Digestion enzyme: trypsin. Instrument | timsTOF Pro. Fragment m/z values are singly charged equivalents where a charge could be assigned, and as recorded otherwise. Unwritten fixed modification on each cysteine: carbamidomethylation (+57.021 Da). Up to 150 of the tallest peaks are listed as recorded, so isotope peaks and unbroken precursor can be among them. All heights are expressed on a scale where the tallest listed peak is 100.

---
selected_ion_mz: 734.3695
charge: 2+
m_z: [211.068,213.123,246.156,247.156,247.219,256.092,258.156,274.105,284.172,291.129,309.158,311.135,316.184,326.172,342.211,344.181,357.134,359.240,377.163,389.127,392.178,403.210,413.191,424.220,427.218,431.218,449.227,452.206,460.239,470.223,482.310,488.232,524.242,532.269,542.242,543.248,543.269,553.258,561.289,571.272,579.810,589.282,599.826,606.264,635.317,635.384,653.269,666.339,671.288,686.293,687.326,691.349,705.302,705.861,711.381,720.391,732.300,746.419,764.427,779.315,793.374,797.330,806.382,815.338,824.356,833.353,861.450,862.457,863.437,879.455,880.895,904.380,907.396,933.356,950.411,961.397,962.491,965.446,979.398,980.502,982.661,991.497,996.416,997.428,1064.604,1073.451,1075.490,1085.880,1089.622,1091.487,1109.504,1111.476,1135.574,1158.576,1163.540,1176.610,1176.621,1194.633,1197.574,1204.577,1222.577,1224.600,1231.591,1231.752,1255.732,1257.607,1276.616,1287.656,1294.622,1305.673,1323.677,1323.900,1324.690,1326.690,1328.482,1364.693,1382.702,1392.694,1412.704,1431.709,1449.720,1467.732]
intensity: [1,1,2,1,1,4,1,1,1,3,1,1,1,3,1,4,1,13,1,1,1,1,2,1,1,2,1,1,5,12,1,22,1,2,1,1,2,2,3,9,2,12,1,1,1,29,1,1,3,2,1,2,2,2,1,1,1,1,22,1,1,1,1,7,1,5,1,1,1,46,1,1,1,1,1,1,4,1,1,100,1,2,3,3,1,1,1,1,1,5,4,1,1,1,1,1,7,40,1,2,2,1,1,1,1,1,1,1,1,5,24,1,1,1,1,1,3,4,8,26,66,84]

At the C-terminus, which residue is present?
Arginine, symbol R.

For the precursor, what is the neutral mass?
Computed: 1466.724 Da. Method: (m/z − 1.00728) × 2.

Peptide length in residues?
Number of residues: 12.

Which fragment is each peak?
246.156 [y2], 247.156 [y2 isotope], 256.092 [b3-H2O], 274.105 [b3], 316.184 [internal K(hib)T], 326.172 [internal EK(hib)-H2O], 342.211 [y3-NH3], 344.181 [internal EK(hib)], 359.240 [y3], 460.239 [a4], 470.223 [b4-H2O], 488.232 [b4], 561.289 [a5], 571.272 [b5-H2O], 589.282 [b5], 635.384 [y5], 686.293 [b6-H2O], 705.861 [y11(2+)], 746.419 [y6-H2O], 764.427 [y6], 815.338 [b7-H2O], 833.353 [b7], 861.450 [y7-H2O], 862.457 [y7-H2O isotope], 879.455 [y7], 962.491 [y8-H2O], 979.398 [b8-NH3], 980.502 [y8], 996.416 [b8], 997.428 [b8 isotope], 1091.487 [b9-H2O], 1109.504 [b9], 1176.621 [y9-H2O], 1194.633 [y9], 1204.577 [b10-H2O], 1222.577 [b10], 1305.673 [y10-H2O], 1323.677 [y10], 1324.690 [y10 isotope], 1392.694 [y11-H2O], 1467.732 [precursor]

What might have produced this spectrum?
GSEK(hib)TDEYLLAR
Match confidence: probable, 90%